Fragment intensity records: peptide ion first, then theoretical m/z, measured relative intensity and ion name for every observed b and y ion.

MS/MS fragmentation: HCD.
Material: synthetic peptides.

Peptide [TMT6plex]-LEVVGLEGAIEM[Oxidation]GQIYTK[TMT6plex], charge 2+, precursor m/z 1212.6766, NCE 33
#1 343.254 / 29 = b(1)
#2 376.276 / 50 = y(1)
#3 472.297 / 100 = b(2)
#4 477.323 / 42 = y(2)
#5 571.365 / 92 = b(3)
#6 640.387 / 60 = y(3)
#7 670.434 / 72 = b(4)
#8 727.455 / 57 = b(5)
#9 753.471 / 26 = y(4)
#10 840.539 / 42 = b(6)
#11 881.529 / 7 = y(5)
#12 938.551 / 28 = y(6)
#13 969.582 / 51 = b(7)
#14 1026.603 / 25 = b(8)
#15 1085.586 / 7 = y(7)
#16 1097.640 / 44 = b(9)
#17 1210.724 / 31 = b(10)
#18 1214.629 / 9 = y(8)
#19 1327.713 / 4 = y(9)
#20 1339.767 / 23 = b(11)
#21 1398.750 / 3 = y(10)
#22 1455.771 / 8 = y(11)
#23 1486.802 / 2 = b(12)
#24 1543.824 / 1 = b(13)
#25 1584.814 / 5 = y(12)
#26 1671.882 / 4 = b(14)
#27 1697.898 / 1 = y(13)
#28 1754.920 / 6 = y(14)
#29 1784.967 / 2 = b(15)
#30 1853.988 / 3 = y(15)

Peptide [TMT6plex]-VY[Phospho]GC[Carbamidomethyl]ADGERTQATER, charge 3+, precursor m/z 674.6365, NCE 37
#1 175.119 / 29 = y(1)
#2 304.162 / 2 = y(2)
#3 329.239 / 7 = b(1)
#4 405.209 / 4 = y(3)
#5 431.230 / 8 = y(7)^2+
#6 476.246 / 6 = y(4)
#7 524.263 / 100 = y(9)^2+
#8 572.268 / 3 = b(2)
#9 581.776 / 4 = y(10)^2+
#10 604.305 / 6 = y(5)
#11 617.295 / 2 = y(11)^2+
#12 629.290 / 6 = b(3)
#13 659.278 / 4 = b(9)^2+
#14 697.310 / 2 = y(12)^2+
#15 705.353 / 13 = y(6)
#16 709.802 / 2 = b(10)^2+
#17 725.821 / 5 = y(13)^2+
#18 773.832 / 3 = b(11)^2+
#19 789.320 / 8 = b(4)
#20 809.350 / 4 = b(12)^2+
#21 847.335 / 5 = y(14)^2+
#22 859.874 / 2 = b(13)^2+
#23 860.357 / 7 = b(5)
#24 924.395 / 11 = b(14)^2+
#25 975.384 / 28 = b(6)
#26 1032.406 / 2 = b(7)
#27 1047.518 / 2 = y(9)
#28 1161.448 / 2 = b(8)

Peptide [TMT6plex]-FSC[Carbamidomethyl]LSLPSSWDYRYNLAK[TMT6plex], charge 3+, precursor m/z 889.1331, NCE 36
#1 376.276 / 70 = y(1)
#2 377.239 / 10 = b(1)
#3 447.313 / 15 = y(2)
#4 464.271 / 5 = b(2)
#5 560.397 / 10 = y(3)
#6 578.837 / 100 = y(7)^2+
#7 624.301 / 15 = b(3)
#8 674.440 / 15 = y(4)
#9 737.385 / 15 = b(4)
#10 824.417 / 35 = b(5)
#11 837.503 / 15 = y(5)
#12 864.949 / 20 = y(12)^2+
#13 921.491 / 5 = y(13)^2+
#14 937.501 / 35 = b(6)
#15 965.007 / 5 = y(14)^2+
#16 1101.564 / 5 = y(16)^2+
#17 1145.080 / 10 = y(17)^2+
#18 1145.562 / 20 = b(17)^2+
#19 1156.668 / 10 = y(7)
#20 1509.724 / 15 = b(11)
#21 1728.891 / 5 = y(12)

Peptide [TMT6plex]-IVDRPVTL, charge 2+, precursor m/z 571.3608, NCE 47
#1 132.102 / 16 = y(1)
#2 233.150 / 42 = y(2)
#3 332.218 / 2 = y(3)
#4 343.254 / 97 = b(1)
#5 357.229 / 29 = b(4)^2+
#6 405.755 / 7 = b(5)^2+
#7 429.271 / 19 = y(4)
#8 442.323 / 83 = b(2)
#9 505.813 / 2 = b(7)^2+
#10 557.350 / 100 = b(3)
#11 585.372 / 45 = y(5)
#12 700.399 / 6 = y(6)
#13 713.451 / 1 = b(4)
#14 799.467 / 19 = y(7)
#15 810.503 / 3 = b(5)

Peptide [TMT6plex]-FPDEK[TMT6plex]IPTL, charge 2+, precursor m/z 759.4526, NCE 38
#1 233.150 / 9 = y(2)
#2 330.202 / 22 = y(3)
#3 377.239 / 100 = b(1)
#4 443.286 / 2 = y(4)
#5 474.291 / 3 = b(2)
#6 538.313 / 64 = b(5)^2+
#7 571.337 / 2 = y(8)^2+
#8 589.318 / 40 = b(3)
#9 594.855 / 51 = b(6)^2+
#10 643.381 / 4 = b(7)^2+
#11 693.905 / 10 = b(8)^2+
#12 718.361 / 13 = b(4)
#13 800.544 / 6 = y(5)
#14 929.587 / 13 = y(6)
#15 1044.614 / 2 = y(7)
#16 1075.619 / 8 = b(5)
#17 1141.667 / 27 = y(8)
#18 1188.703 / 4 = b(6)

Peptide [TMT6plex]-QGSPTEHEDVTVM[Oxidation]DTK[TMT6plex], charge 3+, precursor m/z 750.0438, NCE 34
#1 358.229 / 3 = b(1)
#2 370.197 / 1 = y(4)^2+
#3 376.276 / 8 = y(1)
#4 415.250 / 2 = b(2)
#5 470.255 / 3 = y(6)^2+
#6 477.323 / 22 = y(2)
#7 483.746 / 25 = b(7)^2+
#8 502.282 / 7 = b(3)
#9 548.267 / 27 = b(8)^2+
#10 592.350 / 15 = y(3)
#11 605.781 / 100 = b(9)^2+
#12 641.824 / 9 = y(9)^2+
#13 655.315 / 36 = b(10)^2+
#14 700.383 / 5 = b(5)
#15 705.839 / 14 = b(11)^2+
#16 710.353 / 5 = y(10)^2+
#17 739.386 / 19 = y(4)
#18 755.373 / 6 = b(12)^2+
#19 829.425 / 29 = b(6)
#20 838.454 / 9 = y(5)
#21 886.404 / 3 = b(14)^2+
#22 939.502 / 15 = y(6)
#23 966.484 / 3 = b(7)
#24 1038.570 / 2 = y(7)
#25 1095.527 / 1 = b(8)
#26 1153.597 / 3 = y(8)
#27 1210.554 / 2 = b(9)
#28 1282.640 / 2 = y(9)

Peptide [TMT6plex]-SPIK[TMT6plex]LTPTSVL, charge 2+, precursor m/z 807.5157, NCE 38
#1 231.170 / 5 = y(2)
#2 317.202 / 39 = b(1)
#3 318.202 / 4 = y(3)
#4 499.344 / 38 = b(5)^2+
#5 516.303 / 12 = y(5)
#6 527.339 / 8 = b(3)
#7 549.868 / 100 = b(6)^2+
#8 598.394 / 1 = b(7)^2+
#9 617.350 / 2 = y(6)
#10 648.918 / 37 = b(8)^2+
#11 649.418 / 16 = y(10)^2+
#12 692.434 / 59 = b(9)^2+
#13 741.968 / 20 = b(10)^2+
#14 884.597 / 9 = b(4)
#15 997.681 / 10 = b(5)
#16 1087.692 / 3 = y(8)
#17 1098.729 / 13 = b(6)
#18 1296.829 / 1 = b(8)
#19 1297.829 / 10 = y(10)
#20 1383.861 / 1 = b(9)

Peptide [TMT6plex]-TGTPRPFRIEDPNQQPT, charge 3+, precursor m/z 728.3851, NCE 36
#1 120.066 / 3 = y(1)
#2 217.118 / 45 = y(2)
#3 331.218 / 2 = b(1)
#4 345.177 / 1 = y(3)
#5 371.724 / 9 = b(5)^2+
#6 388.239 / 1 = b(2)
#7 489.287 / 6 = b(3)
#8 571.835 / 4 = b(8)^2+
#9 628.377 / 1 = b(9)^2+
#10 684.331 / 11 = y(6)
#11 692.899 / 12 = b(10)^2+
#12 750.412 / 100 = b(11)^2+
#13 798.938 / 1 = b(12)^2+
#14 847.934 / 8 = y(14)^2+
#15 855.960 / 7 = b(13)^2+
#16 919.989 / 12 = b(14)^2+
#17 984.018 / 11 = b(15)^2+
#18 1441.707 / 2 = y(12)

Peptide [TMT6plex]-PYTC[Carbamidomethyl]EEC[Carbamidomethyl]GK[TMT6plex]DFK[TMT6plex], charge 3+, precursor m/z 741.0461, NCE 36
#1 327.223 / 2 = b(1)
#2 376.276 / 39 = y(1)
#3 490.286 / 27 = b(2)
#4 498.318 / 5 = y(4)^2+
#5 523.344 / 100 = y(2)
#6 526.829 / 11 = y(5)^2+
#7 591.334 / 21 = b(3)
#8 606.844 / 25 = y(6)^2+
#9 638.371 / 24 = y(3)
#10 671.365 / 24 = y(7)^2+
#11 735.887 / 8 = y(8)^2+
#12 751.365 / 9 = b(4)
#13 792.384 / 10 = b(9)^2+
#14 815.902 / 22 = y(9)^2+
#15 849.897 / 80 = b(10)^2+
#16 866.426 / 37 = y(10)^2+
#17 880.407 / 22 = b(5)
#18 923.431 / 9 = b(11)^2+
#19 947.958 / 19 = y(11)^2+
#20 1009.450 / 26 = b(6)
#21 1052.651 / 9 = y(5)
#22 1169.480 / 6 = b(7)
#23 1212.681 / 9 = y(6)
#24 1226.502 / 4 = b(8)
#25 1341.724 / 4 = y(7)

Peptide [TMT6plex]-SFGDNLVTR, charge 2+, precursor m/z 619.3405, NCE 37
#1 175.119 / 61 = y(1)
#2 276.167 / 13 = y(2)
#3 317.202 / 26 = b(1)
#4 375.235 / 7 = y(3)
#5 464.271 / 11 = b(2)
#6 488.319 / 7 = y(4)
#7 521.292 / 11 = b(3)
#8 602.362 / 100 = y(5)
#9 636.319 / 80 = b(4)
#10 717.389 / 3 = y(6)
#11 750.362 / 91 = b(5)
#12 774.410 / 12 = y(7)
#13 863.446 / 51 = b(6)
#14 921.479 / 18 = y(8)
#15 962.514 / 16 = b(7)
#16 1063.562 / 12 = b(8)

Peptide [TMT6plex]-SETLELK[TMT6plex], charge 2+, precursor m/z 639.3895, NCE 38
#1 317.202 / 48 = b(1)
#2 376.276 / 100 = y(1)
#3 446.245 / 64 = b(2)
#4 489.360 / 78 = y(2)
#5 547.292 / 48 = b(3)
#6 618.402 / 39 = y(3)
#7 660.377 / 36 = b(4)
#8 731.486 / 19 = y(4)
#9 789.419 / 66 = b(5)
#10 832.534 / 24 = y(5)
#11 902.503 / 24 = b(6)
#12 961.577 / 12 = y(6)

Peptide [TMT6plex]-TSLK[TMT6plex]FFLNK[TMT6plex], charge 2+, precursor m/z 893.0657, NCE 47
#1 331.218 / 52 = b(1)
#2 376.276 / 53 = y(1)
#3 418.250 / 100 = b(2)
#4 444.800 / 7 = b(4)^2+
#5 490.319 / 38 = y(2)
#6 518.334 / 5 = b(5)^2+
#7 531.334 / 59 = b(3)
#8 591.868 / 3 = b(6)^2+
#9 603.403 / 19 = y(3)
#10 750.471 / 14 = y(4)
#11 888.592 / 44 = b(4)
#12 897.540 / 10 = y(5)
#13 1035.660 / 17 = b(5)
#14 1182.729 / 6 = b(6)
#15 1295.813 / 3 = b(7)